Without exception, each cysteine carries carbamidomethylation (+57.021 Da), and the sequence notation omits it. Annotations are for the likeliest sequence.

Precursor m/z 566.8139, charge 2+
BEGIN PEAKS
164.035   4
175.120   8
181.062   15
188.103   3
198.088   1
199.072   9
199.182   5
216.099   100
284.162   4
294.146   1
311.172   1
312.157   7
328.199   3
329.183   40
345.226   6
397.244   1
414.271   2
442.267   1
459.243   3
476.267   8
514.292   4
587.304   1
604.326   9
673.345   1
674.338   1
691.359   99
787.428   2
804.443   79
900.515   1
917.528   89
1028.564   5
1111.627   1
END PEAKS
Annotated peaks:
175.120,y1+
188.103,a2+
198.088,b2-H2O+
199.072,b2-NH3+
216.099,b2+
311.172,b3-H2O+
312.157,b3-NH3+
328.199,y3-NH3+
329.183,b3+
345.226,y3+
414.271,a4+
442.267,b4+
459.243,y4-NH3+
476.267,y4+
514.292,y9-H2O++
587.304,y5-NH3+
604.326,y5+
673.345,y6-H2O+
674.338,y6-NH3+
691.359,y6+
804.443,y7+
917.528,y8+
1028.564,y9-NH3+
Proposed sequence: SQLISQMGIR [0.99]
Chemical formula: C47H85N15O15S
Theoretical neutral mass: 1131.6070 Da
Intensity explained: 93%
Bonds covered: 7 of 9
Source protein: TOX high mobility group box family member 2 (TOX2, Q96NM4)
Organism: Homo sapiens
Measured neutral mass: 1131.613 Da
Order not shown by the fragments: S1-Q2, G8-I9

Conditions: Sample from Homo sapiens. The experiment used HCD for fragmentation.